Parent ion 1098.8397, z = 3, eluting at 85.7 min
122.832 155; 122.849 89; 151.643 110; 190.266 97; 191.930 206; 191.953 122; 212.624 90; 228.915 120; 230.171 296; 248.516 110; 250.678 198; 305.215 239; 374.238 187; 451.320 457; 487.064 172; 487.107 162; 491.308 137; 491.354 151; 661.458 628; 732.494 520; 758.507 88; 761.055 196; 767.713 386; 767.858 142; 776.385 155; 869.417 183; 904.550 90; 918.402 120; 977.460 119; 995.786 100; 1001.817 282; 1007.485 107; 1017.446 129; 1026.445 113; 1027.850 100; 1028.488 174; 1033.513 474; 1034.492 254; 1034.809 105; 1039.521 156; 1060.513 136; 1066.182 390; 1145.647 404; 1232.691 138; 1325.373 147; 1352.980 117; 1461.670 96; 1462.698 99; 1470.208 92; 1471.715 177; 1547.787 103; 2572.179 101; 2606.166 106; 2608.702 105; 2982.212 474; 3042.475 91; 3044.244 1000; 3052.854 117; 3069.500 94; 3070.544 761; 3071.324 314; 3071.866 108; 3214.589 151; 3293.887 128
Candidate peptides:
1. [+304.2071]-S[+79.9663]GS[+79.9663]EDEMK[+304.2071]DADESPGSGDAPLK[+304.2071] (strong, 90%)
Mods: a TMTpro tag on the N-terminus, phosphorylation on S1, phosphorylation on S3, a TMTpro tag on K8 and a TMTpro tag on K22; Theoretical neutral mass: 3293.4870 Da; Share of listed intensity explained: 25%; Backbone bonds with an ion: 7 of 21; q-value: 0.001; Source protein: Calmegin (Clgn, P52194); Residues: 580-601
Interpreted peaks: 451.320 y1, 661.458 y3, 732.494 y4, 904.550 y6, 1145.647 y9, 1232.691 y10, 1547.787 y13, 767.858 b8-H3PO4++, 918.402 b11-H3PO4++, 1026.445 b13-H3PO4++, 1066.182 p-H3PO4+++, 305.215 whole tag

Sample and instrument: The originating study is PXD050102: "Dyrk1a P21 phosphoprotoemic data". Sample source (organism): Mus musculus. Digested with trypsin. The measurements used Orbitrap Fusion as the mass spectrometer and HCD for fragmentation.